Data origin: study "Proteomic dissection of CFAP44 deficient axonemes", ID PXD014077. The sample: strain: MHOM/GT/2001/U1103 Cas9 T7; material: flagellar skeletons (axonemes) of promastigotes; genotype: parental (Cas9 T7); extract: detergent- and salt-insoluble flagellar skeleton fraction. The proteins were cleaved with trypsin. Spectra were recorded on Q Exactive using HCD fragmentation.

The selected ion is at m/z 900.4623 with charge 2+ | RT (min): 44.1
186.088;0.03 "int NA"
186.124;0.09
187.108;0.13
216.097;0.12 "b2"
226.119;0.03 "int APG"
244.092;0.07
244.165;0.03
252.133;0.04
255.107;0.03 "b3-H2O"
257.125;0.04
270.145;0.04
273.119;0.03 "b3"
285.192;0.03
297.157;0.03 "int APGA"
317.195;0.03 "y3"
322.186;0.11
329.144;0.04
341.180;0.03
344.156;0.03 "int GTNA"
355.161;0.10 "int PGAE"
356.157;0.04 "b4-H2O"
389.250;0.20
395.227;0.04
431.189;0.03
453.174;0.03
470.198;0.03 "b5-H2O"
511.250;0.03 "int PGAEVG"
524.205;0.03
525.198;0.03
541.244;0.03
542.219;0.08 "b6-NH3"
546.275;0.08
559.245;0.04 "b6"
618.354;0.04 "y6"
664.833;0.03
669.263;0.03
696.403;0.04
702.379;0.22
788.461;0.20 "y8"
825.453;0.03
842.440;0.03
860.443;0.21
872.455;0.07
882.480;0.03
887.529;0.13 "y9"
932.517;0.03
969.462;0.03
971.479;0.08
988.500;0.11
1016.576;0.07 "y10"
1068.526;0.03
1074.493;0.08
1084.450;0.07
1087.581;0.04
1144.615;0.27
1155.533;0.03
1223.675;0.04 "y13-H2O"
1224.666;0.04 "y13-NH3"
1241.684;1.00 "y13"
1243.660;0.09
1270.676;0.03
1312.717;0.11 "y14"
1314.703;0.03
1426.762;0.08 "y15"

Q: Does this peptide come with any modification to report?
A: No, there is none to report.

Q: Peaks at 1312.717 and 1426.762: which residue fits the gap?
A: Peak-to-peak difference 114.045; matches asparagine (N), residue mass 114.043.

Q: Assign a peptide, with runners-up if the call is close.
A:
1. NTGTNAPGAEVGITSIAAR (confident, 99%)

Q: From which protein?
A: Uncharacterized protein (LMXM_09_0760, E9AMS7), residues 2542 to 2560.

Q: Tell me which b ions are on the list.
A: b2, b3 and b6.

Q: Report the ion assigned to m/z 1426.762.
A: m/z: 1426.762 | Ion: y15 | Description: the last 15 residues (NAPGAEVGITSIAAR), charge 1+